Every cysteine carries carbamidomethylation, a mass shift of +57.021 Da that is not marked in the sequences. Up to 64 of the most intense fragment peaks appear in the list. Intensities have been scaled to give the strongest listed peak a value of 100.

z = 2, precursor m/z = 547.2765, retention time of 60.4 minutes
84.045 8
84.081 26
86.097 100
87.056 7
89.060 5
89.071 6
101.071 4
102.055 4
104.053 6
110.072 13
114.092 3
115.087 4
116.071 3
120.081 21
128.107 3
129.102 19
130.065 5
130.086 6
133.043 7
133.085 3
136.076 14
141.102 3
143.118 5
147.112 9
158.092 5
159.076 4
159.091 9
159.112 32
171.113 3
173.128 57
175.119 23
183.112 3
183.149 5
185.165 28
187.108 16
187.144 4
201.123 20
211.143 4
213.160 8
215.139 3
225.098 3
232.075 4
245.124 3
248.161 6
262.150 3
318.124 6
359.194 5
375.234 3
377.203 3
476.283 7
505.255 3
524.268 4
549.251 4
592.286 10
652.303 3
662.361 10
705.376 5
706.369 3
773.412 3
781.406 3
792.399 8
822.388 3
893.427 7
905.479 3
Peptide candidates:
1) SIACWTLSR 0.99
Mods: only the fixed ones | Chemical formula: C47H76N14O14S | Matched intensity: 44% | Bond coverage: 7 of 8 | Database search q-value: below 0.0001 | Protein: Transportin-2 (TNPO2, O14787) | Species: Homo sapiens | Observed mass: 1092.538 Da
Interpreted peaks: 175.119 [y(1)], 262.150 [y(2)], 375.234 [y(3)], 476.283 [y(4)], 662.361 [y(5)], 822.388 [y(6)], 893.427 [y(7)], 201.123 [b(2)], 158.092 [y(1)-NH3], 245.124 [y(2)-NH3], 183.112 [b(2)-H2O], 173.128 [a(2)], 187.144 [int. TL-CO], 215.139 [int. TL], 232.075 [int. AC], 86.097 [Imm-L/I], 133.043 [Imm-C(cam)], 159.091 [Imm-W]
Likely interfering peptide: SVLSLSAVCR (2+), giving 187.108 [b(2)], 505.255 [y(4)], 592.286 [y(5)], 792.399 [y(7)], 905.479 [y(8)]

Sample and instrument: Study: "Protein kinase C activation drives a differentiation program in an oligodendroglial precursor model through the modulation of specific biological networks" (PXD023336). Biological source: Homo sapiens. Sample conditions: strain: MO3.13 oligodendroglial cell line; material: cells; treatment: untreated control; medium: DMEM high glucose with 10% FBS. The sample was digested using trypsin. The instrument in this experiment was Q Exactive; ions were fragmented by HCD.